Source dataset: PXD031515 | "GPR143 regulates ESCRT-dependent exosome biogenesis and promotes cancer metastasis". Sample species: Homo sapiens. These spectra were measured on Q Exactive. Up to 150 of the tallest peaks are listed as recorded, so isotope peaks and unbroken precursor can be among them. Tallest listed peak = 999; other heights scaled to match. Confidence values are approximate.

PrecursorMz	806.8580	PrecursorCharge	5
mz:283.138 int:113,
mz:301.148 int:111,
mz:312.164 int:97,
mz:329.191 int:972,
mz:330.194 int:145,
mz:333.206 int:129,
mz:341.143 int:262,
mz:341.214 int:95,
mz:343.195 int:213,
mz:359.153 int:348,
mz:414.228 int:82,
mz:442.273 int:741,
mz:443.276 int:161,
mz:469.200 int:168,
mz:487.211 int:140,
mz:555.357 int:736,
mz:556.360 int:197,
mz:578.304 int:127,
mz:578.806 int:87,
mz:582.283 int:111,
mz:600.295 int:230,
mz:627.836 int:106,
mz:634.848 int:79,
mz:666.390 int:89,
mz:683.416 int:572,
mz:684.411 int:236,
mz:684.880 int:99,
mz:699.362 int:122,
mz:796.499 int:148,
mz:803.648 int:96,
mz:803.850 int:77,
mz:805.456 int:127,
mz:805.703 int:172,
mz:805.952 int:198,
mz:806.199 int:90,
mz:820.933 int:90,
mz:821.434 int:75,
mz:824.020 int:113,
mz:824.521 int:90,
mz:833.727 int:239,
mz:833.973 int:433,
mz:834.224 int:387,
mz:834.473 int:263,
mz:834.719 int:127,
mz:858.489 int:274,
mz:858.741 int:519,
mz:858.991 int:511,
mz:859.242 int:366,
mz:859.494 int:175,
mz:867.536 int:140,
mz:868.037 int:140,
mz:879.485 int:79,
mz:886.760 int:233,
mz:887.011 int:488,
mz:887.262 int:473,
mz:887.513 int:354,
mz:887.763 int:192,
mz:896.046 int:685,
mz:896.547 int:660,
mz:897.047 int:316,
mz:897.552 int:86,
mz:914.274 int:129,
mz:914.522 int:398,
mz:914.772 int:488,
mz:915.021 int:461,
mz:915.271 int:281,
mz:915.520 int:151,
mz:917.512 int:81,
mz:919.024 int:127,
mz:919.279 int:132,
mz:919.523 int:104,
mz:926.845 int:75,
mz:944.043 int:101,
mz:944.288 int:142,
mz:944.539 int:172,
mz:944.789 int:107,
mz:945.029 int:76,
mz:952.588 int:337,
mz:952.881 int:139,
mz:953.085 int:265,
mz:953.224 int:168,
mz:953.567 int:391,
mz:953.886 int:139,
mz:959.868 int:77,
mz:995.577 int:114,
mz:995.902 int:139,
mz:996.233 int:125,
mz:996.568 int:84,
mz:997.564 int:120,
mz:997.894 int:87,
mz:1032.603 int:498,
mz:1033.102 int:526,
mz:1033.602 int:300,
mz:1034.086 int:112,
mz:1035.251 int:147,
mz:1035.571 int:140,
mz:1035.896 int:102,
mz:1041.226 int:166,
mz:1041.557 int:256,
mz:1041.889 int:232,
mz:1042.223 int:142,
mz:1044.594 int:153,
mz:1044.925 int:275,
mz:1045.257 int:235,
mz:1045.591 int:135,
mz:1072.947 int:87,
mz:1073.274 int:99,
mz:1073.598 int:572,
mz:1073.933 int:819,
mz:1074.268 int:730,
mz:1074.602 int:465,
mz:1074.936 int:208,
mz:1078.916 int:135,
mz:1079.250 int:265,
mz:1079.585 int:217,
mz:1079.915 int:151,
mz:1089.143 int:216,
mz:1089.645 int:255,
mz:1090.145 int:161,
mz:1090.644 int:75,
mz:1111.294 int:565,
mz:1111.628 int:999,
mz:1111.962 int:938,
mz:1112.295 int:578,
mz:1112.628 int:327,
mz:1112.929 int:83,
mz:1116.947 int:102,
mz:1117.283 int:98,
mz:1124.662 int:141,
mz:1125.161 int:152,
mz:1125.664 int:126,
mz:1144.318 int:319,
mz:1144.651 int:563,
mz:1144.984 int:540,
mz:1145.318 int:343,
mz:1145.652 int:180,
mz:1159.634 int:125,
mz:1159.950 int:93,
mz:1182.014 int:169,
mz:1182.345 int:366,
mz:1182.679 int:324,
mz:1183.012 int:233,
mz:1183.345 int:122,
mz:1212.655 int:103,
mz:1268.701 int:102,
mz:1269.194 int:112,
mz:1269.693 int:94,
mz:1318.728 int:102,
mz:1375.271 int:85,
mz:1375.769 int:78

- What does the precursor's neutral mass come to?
  Applying (m/z − 1.00728) × 5 yields 4029.254 Da.

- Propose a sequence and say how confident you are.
  DAATQLVLSFQPRAFHALC[Carbamidomethyl]LGSGGLRLALGLLQLLPGR (firm, 99%)

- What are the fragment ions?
  283.14 = int ATQ-H2O, 301.15 = int ATQ, 312.16 = y3-NH3, 329.19 = y3, 330.19 = y3 13C, 341.14 = b4-H2O, 341.21 = int QLV, 343.20 = int TQL, 359.15 = b4, 414.23 = int ATQL, 442.27 = y4, 443.28 = y4 13C, 469.20 = b5-H2O, 487.21 = b5, 555.36 = y5, 556.36 = y5 13C, 582.28 = b6-H2O, 600.30 = b6, 666.39 = y6-NH3, 683.42 = y6, 684.41 = y6 13C, 699.36 = b7, 796.50 = y7, 824.02 = y16++, 824.52 = y16++ 13C, 867.54 = y17++, 868.04 = y17++ 13C, 896.05 = y18++, 896.55 = y18++ 13C, 897.05 = y18++ 13C2, 897.55 = y18++ 13C3, 952.59 = y19++, 952.88 = y27+++, 953.09 = y19++ 13C, 953.22 = y27+++ 13C, 953.57 = y27+++ 13C2, 953.89 = y27+++ 13C3, 995.58 = y28+++, 995.90 = y28+++ 13C, 996.23 = y28+++ 13C2, 996.57 = y28+++ 13C3, 1032.60 = y20++, 1033.10 = y20++ 13C, 1033.60 = y20++ 13C2, 1041.23 = b30+++, 1041.56 = b30+++ 13C, 1041.89 = b30+++ 13C2, 1042.22 = b30+++ 13C3, 1044.59 = y29+++, 1044.93 = y29+++ 13C, 1045.26 = y29+++ 13C2, 1045.59 = y29+++ 13C3, 1073.60 = y30+++, 1073.93 = y30+++ 13C, 1074.27 = y30+++ 13C2, 1074.60 = y30+++ 13C3, 1078.92 = b31+++, 1079.25 = b31+++ 13C, 1079.59 = b31+++ 13C2, 1079.92 = b31+++ 13C3, 1089.14 = y21++, 1089.65 = y21++ 13C, 1090.15 = y21++ 13C2, 1090.64 = y21++ 13C3, 1111.29 = y31+++, 1111.63 = y31+++ 13C, 1111.96 = y31+++ 13C2, 1112.30 = y31+++ 13C3, 1124.66 = y22++, 1125.16 = y22++ 13C, 1125.66 = y22++ 13C2, 1144.32 = y32+++, 1144.65 = y32+++ 13C, 1144.98 = y32+++ 13C2, 1145.32 = y32+++ 13C3, 1182.01 = y33+++, 1182.35 = y33+++ 13C, 1182.68 = y33+++ 13C2, 1183.01 = y33+++ 13C3

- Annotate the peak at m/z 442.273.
  m/z 442.273 is due to y4, that is, the last 4 residues (LPGR), charge 1+.

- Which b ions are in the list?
  b4, b5, b6, b7, b30 and b31.